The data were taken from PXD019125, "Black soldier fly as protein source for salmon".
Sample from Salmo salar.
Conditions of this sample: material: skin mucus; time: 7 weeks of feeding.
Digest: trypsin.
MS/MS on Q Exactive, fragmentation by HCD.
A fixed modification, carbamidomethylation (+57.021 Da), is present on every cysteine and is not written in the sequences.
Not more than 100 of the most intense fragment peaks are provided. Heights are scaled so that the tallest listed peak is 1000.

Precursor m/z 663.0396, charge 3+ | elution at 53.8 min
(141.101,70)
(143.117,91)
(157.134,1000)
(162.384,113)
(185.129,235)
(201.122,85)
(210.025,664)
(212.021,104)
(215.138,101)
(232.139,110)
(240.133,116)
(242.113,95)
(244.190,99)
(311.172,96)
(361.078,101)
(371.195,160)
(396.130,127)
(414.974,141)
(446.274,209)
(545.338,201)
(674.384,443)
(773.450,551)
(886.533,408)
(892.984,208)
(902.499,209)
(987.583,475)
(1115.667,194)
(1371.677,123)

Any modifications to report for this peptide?
None to report.

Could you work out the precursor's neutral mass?
Neutral mass: 1986.097 Da; formula: (m/z − 1.00728) × 3.

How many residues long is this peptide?
19 residues.

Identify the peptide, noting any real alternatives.
- AIEGIGTTEKTLVEVLTGR [99%]

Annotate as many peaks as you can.
a2 at 157.134 | y7 at 773.450 | y9 at 987.583 | y6 at 674.384 | y8 at 886.533 | b2 at 185.129 | y4 at 446.274 | y17-H2O 2+ at 892.984 | y5 at 545.338 | y10 at 1115.667 | b4 at 371.195 | y2 at 232.139 | int. TL at 215.138

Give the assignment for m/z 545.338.
The signal at m/z 545.338 is annotated y5: the last 5 residues (VLTGR), charge 1+.